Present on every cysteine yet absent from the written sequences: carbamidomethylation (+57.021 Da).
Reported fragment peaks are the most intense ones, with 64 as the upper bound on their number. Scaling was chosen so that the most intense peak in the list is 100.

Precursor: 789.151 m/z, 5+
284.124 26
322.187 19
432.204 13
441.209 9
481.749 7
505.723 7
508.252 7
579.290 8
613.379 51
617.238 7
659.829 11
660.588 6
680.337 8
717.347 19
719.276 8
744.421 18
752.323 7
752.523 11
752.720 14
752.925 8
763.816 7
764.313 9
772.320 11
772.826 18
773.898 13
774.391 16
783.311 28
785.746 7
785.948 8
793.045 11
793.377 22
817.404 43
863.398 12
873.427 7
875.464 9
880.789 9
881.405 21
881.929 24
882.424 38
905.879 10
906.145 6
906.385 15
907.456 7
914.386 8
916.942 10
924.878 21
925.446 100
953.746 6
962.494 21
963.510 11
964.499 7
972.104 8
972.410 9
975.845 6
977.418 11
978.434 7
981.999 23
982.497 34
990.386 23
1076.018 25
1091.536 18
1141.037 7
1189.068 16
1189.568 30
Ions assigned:
- int PEG, 284.124
- b3, 322.187
- b9-H2O^2, 432.204
- b9^2, 441.209
- y8^2, 481.749
- b10-H2O^2, 505.723
- b5, 508.252
- b6, 579.290
- y5, 613.379
- y11^2, 659.829
- b7, 680.337
- y12^2, 717.347
- y6, 744.421
- y13^2, 773.898
- b15^2, 783.311
- prec-NH3^5, 785.746
- prec-NH3^5+i, 785.948
- y21^3, 793.045
- y21^3+i, 793.377
- y14^2, 817.404
- b9-H2O, 863.398
- y15-NH3^2, 873.427
- y7, 875.464
- b9, 881.405
- y15^2, 881.929
- y15^2+i, 882.424
- y16-NH3^2, 916.942
- b18^2, 924.878
- y16^2, 925.446
- y8, 962.494
- y26^3, 972.104
- y17^2, 981.999
- y17^2+i, 982.497
- b19^2, 990.386
- y19^2, 1076.018
- y9, 1091.536
- y21^2, 1189.068
- y21^2+i, 1189.568
Interpretation: ALHGEATNSM(+15.99)ASDNQPEGMISESLDNLESMMPNKVR and a sodium ion in place of a proton (+21.982 Da), position not fixed by the fragments
Estimated confidence: good, 90%
Other candidates: none found
From protein: Double-stranded RNA-specific adenosine deaminase (ADAR, P55265)
Organism: Homo sapiens
Observed mass: 3940.719 Da

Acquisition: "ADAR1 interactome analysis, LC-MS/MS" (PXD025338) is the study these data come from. The sample material stems from Homo sapiens. The sample: strain: HEK-293T; material: cells. Proteins were digested with trypsin. MS/MS on Q Exactive, fragmentation by HCD.